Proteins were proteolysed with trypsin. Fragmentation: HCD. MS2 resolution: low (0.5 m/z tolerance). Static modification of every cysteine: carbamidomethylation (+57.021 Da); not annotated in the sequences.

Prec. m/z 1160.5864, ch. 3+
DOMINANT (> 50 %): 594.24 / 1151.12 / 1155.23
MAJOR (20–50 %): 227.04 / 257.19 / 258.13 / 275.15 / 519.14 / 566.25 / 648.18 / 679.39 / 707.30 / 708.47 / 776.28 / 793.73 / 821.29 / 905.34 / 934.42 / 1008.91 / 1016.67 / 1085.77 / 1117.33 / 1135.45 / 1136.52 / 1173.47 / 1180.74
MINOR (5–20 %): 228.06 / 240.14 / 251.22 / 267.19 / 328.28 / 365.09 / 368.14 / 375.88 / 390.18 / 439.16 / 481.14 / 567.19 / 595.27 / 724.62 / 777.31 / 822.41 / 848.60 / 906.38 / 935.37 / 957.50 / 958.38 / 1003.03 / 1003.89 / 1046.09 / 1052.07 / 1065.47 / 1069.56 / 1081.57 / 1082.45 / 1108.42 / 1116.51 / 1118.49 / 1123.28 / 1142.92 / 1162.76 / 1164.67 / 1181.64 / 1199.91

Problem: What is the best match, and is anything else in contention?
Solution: ILTEHLNIFVGLTDEAQHAEIMVEKEEDQK, probability 0.99

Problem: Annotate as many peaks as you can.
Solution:
b5 594.24
b6 707.30
y2 275.15
b7 821.29
b8 934.42
y6 776.28
y4 519.14
b18 2+ 1016.67
y9 1135.45
y5 648.18
b21 2+ 1173.47
y7 905.34
b2 227.04
y9 iso1 1136.52
b5 iso1 595.27
b19 2+ 1052.07
b8 iso1 935.37
b7 iso1 822.41
y16 2+ 957.50
y7 iso1 906.38
y3 390.18
b9 1081.57
y6 iso1 777.31
b15 2+ 848.60
y18 2+ 1065.47
b20 2+ 1116.51
b4-H2O 439.16
y21 2+ 1199.91